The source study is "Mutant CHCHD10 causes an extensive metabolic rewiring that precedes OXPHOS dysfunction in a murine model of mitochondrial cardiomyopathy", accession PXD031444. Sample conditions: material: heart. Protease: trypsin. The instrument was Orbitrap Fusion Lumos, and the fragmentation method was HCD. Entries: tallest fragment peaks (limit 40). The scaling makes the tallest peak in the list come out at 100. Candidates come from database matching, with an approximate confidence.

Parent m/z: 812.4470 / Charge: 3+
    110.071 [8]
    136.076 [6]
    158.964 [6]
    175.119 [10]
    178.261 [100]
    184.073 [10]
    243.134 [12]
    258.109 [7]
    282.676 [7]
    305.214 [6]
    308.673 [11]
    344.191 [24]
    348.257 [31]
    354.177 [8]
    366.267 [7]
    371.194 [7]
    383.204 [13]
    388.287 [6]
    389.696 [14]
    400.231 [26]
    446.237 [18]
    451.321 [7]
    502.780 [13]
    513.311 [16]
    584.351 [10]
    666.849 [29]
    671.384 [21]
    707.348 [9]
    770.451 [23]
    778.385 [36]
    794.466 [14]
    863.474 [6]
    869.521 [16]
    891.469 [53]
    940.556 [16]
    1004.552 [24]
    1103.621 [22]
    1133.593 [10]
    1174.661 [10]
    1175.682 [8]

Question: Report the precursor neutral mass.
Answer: Mass (neutral) 2434.319 Da, computed as (m/z − 1.00728) × 3.

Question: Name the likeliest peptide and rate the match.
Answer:
- (tmtpro)-QNC(cam)ALLEQAYAVVSALPQR (confidence 90%)

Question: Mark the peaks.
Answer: b5 891.469, b4 778.385, y3 400.231, b6 1004.552, y7 770.451, y10 1103.621, y6 671.384, y4 513.311, y8 869.521, y9 940.556, y3-17 383.204, int(LE) 243.134, y5 584.351, b7 1133.593, y11 1174.661, y1 175.119, b3 707.348, int(LEQ) 371.194, int(EQ) 258.109, a5 863.474, cleaved tag 305.214, imm Y 136.076

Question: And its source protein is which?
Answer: Obscurin (Obscn, A2AAJ9), residues 6804 to 6822.

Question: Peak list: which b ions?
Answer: b3, b4, b5, b6 and b7.